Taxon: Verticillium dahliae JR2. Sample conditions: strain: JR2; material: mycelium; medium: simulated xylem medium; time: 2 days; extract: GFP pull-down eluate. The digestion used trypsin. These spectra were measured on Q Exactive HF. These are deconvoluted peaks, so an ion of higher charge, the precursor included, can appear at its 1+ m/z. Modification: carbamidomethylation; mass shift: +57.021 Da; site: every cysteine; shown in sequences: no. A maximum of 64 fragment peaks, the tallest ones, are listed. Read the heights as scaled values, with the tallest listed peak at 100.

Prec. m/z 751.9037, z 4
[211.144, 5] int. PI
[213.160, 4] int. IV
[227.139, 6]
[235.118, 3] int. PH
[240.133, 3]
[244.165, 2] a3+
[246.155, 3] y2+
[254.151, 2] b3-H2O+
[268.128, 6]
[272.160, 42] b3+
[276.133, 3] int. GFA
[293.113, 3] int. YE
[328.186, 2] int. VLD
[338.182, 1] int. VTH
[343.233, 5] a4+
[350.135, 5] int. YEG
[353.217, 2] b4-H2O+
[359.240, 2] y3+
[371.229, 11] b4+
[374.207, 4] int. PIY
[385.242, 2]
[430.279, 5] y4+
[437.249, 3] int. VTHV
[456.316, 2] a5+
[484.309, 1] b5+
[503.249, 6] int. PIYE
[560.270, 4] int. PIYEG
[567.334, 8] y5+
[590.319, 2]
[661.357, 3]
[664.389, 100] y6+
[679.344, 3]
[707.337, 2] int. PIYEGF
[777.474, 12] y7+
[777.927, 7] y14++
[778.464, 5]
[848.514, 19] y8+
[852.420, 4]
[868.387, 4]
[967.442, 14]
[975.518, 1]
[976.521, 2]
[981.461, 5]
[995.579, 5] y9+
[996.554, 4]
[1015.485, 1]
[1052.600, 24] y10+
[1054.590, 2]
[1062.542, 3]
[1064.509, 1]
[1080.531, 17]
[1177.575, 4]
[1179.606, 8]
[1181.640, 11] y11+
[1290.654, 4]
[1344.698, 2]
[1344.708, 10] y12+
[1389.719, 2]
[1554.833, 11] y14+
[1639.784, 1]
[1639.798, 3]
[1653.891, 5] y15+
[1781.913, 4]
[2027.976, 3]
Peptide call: TGIVLDSGDGVTHVVPIYEGFALPHAIAR
Reliability: 0.99
Modifications: none; Mass error: +1.3 ppm; Specificity: one end was not made by the enzyme; Residues whose order the peaks leave open: T1-I3, D6-V14, P16-I17, A28-R29